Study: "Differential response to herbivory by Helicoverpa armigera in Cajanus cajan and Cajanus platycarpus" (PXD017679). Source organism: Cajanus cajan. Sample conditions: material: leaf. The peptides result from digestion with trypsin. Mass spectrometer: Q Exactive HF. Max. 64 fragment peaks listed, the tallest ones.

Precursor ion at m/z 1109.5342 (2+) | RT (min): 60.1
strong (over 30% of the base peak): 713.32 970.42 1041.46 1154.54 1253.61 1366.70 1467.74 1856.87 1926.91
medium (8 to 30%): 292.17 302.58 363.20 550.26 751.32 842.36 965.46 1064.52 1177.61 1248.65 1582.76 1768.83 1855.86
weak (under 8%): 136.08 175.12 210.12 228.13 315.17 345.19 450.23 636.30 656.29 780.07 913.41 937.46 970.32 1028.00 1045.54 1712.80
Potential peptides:
#1 YKASGQ(deam)DTIVLAGAEYGSGSSR | 95%
Modifications: deamidation on Q6
Molecular formula: C94H148N26O36
Calculated monoisotopic mass: 2217.0550 Da
Error: -0.5 ppm
Intensity explained: 91%
Cleavages seen: 16 of 21
Order taken from the database: G5-Q6, G17-S21
Fragment annotation: Y immonium = 136.08 | y1 = 175.12 | b2 = 292.17 | b3-H2O = 345.19 | b3 = 363.20 | b4 = 450.23 | y6 = 550.26 | b6 = 636.30 | y7 = 713.32 | b7 = 751.32 | y8 = 842.36 | y9 = 913.41 | a9 = 937.46 | b9 = 965.46 | y10 = 970.42 | y21 2+ = 1028.00 | y11 = 1041.46 | b10 = 1064.52 | y12 = 1154.54 | b11 = 1177.61 | b12 = 1248.65 | y13 = 1253.61 | y14 = 1366.70 | y15 = 1467.74 | y16 = 1582.76 | y18 = 1768.83 | y19 = 1855.86 | y19 M+1 = 1856.87 | y20 = 1926.91